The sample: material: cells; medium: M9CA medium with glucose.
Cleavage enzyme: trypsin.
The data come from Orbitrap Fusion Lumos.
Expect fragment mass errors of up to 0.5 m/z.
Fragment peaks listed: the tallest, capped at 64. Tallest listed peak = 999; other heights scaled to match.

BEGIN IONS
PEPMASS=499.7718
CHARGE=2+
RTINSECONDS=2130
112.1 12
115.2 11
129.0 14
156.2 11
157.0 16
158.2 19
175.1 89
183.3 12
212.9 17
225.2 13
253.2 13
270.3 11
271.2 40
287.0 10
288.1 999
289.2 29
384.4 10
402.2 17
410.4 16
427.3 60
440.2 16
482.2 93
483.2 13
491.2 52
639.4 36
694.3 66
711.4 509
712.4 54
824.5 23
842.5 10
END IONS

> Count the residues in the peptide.
The peptide is 8 residues long.

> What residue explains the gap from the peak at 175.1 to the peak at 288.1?
Observed difference: 113.0. Matching residue: leucine or isoleucine (L/I). Residue mass: 113.1.

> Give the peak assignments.
y2 at 288.1, b6 at 711.4, b4-NH3 or y4-H2O at 482.2, y1 at 175.1, b6-NH3 at 694.3, y2-NH3 at 271.2

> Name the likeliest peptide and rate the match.
RLNDPDLR
Match probability: 99%